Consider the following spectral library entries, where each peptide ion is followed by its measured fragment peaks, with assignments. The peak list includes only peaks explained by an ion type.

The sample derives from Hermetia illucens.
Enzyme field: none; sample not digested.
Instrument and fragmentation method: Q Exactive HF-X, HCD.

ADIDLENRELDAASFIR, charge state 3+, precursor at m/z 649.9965
159.076 22 a2
175.119 25 y1
187.071 27 b2
272.159 23 a3
300.157 10 b3
415.183 15 b4
522.306 20 y4
593.342 18 y5
646.343 30 y11²⁺
664.381 48 y6
710.864 45 y12²⁺
767.405 66 y13²⁺
779.405 28 y7
816.409 10 y14-NH3²⁺
824.918 100 y14²⁺
881.461 28 y15²⁺
892.489 12 y8
938.970 10 y16²⁺
Reliability: almost certain, 99%

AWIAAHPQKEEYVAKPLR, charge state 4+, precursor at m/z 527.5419
159.092 27 immonium W
175.120 31 y1
230.129 70 a2
258.124 77 b2
280.140 24 internal AAH
385.257 56 y3
393.225 26 internal IAAH
513.350 29 y4
532.296 18 y13³⁺
555.973 15 y14³⁺
579.654 38 y15³⁺
584.390 89 y5
617.350 54 y16³⁺
683.458 39 y6
729.408 100 y12²⁺
833.460 24 y14²⁺
846.518 22 y7
868.976 13 y15²⁺
869.474 15 y15²⁺ isotope
975.563 12 y8
Reliability: almost certain, 99%

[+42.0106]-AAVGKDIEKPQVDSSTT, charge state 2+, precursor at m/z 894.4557
185.092 100 b2
203.102 15 y2-H2O
221.114 15 y2
228.134 12 internal AVG
256.165 71 a3
284.161 83 b3
301.149 13 internal GKD
325.186 25 internal PQV
341.180 28 b4
414.234 14 internal GKDI
440.216 43 internal PQVD
527.245 13 internal PQVDS
584.303 60 b6
752.878 18 y14²⁺
816.371 12 y8-H2O
826.432 32 b8
834.384 81 y8
885.451 15 parent-H2O²⁺
954.526 32 b9
962.479 36 y9
1091.521 17 y10
1319.636 46 y12
1504.736 28 y14
Reliability: almost certain, 99%

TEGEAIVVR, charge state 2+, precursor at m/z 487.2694
72.082 24 immonium V
74.061 27 a1
84.045 23 immonium E-H2O
86.097 55 immonium L/I
102.055 14 immonium E
112.087 5 immonium R-NH3
175.119 24 y1
203.103 100 a2
213.088 5 b2-H2O
231.097 43 b2
258.109 8 internal GEA
270.110 7 b3-H2O
274.188 6 y2
288.120 8 b3
356.229 4 y3-NH3
373.255 16 y3
557.380 30 y5
686.419 9 y6
743.442 85 y7
872.482 5 y8
Reliability: almost certain, 99%

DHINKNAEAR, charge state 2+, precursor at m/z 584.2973
84.045 8 immonium E-H2O
84.081 17 immonium K-NH3
86.097 4 immonium L/I
110.072 24 immonium H
175.119 9 y1
223.156 7 internal HI-CO
225.099 17 a2
235.083 10 b2-H2O
246.156 23 y2
251.151 5 internal HI
253.093 100 b2
348.167 4 b3-H2O
366.177 19 b3
446.238 4 y4
458.256 3 y8²⁺
480.222 3 b4
526.784 17 y9²⁺
560.278 12 y5
575.291 10 parent-H2O²⁺
688.376 10 y6
785.391 6 y7-NH3
802.417 43 y7
898.478 4 y8-NH3
915.502 29 y8
Reliability: almost certain, 99%